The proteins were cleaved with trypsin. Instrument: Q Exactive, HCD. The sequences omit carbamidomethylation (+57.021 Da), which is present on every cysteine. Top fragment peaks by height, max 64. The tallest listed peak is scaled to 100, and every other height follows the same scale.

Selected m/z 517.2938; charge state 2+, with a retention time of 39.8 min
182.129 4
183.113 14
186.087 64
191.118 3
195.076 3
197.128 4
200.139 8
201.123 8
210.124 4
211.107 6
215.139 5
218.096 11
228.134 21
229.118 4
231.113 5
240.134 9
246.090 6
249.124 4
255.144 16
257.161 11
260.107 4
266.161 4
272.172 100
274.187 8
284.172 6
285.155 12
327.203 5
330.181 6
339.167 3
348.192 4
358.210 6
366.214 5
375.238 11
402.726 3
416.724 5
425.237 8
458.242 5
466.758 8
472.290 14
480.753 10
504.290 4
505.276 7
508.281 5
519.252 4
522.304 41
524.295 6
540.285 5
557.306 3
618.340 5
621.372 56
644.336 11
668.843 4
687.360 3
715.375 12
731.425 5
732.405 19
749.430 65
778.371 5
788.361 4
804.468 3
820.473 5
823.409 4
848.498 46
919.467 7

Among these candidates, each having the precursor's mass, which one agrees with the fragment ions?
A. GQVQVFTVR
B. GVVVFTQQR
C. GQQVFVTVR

A

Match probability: 0.99
Annotated peaks: 749.430 is y6+ | 186.087 is b2+ | 621.372 is y5+ | 848.498 is y7+ | 522.304 is y4+ | 228.134 is internal QV | 732.405 is y6-NH3+ | 183.113 is internal TV-H2O | 285.155 is b3+ | 257.161 is a3+ | 375.238 is y3+ | 201.123 is internal TV | 274.187 is y2+ | 200.139 is internal QV-CO | 505.276 is y4-NH3+ | 330.181 is internal VFT-H2O | 358.210 is y3-NH3+ | 231.113 is internal FT-H2O | 327.203 is internal VQV | 366.214 is y6-H2O++ | 731.425 is y6-H2O+ | 249.124 is internal FT | 348.192 is internal VFT | 504.290 is y4-H2O+
Probably mixed in: LGFAGDTVPR (2+), giving 272.172 is y2+ | 472.290 is y4+ | 644.336 is y6+ | 715.375 is y7+ | 919.467 is y9+